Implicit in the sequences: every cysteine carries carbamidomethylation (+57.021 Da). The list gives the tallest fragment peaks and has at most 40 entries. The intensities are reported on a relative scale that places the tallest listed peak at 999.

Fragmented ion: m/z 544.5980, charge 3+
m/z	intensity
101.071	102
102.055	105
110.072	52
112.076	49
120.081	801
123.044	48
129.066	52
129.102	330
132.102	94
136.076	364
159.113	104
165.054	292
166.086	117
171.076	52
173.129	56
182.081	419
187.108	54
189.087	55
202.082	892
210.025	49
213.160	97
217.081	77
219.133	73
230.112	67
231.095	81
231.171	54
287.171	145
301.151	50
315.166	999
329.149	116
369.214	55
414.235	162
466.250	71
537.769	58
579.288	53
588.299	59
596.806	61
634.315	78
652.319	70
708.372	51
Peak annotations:
y1: 182.081
y2: 329.149
b2²⁺: 129.102
b9²⁺: 537.769
b11²⁺: 652.319
b10-H2O²⁺: 579.288
imm Q: 101.071
imm E: 102.055
imm F: 120.081
imm Y: 136.076
Peptide call: KKDTLTEEETQFY, highly likely, 90%
Formula: C72H110N16O27
Matched intensity: 37%
Bonds covered: 4 of 12
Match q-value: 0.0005
Cleavage: one end was not made by the enzyme
Residues whose order the peaks leave open: D3-E9, T10-Q11

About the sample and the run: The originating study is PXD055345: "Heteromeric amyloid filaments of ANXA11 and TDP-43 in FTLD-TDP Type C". Sample from Homo sapiens. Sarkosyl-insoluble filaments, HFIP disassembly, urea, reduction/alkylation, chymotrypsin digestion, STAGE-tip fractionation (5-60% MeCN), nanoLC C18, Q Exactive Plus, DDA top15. Sample conditions: material: prefrontal cortex, sarkosyl-insoluble filament extract; clinical group: FTLD-TDP type C; extract: sarkosyl-insoluble, chymotrypsin digest; fraction: 1. Enzyme: chymotrypsin. Instrument: Q Exactive Plus, HCD.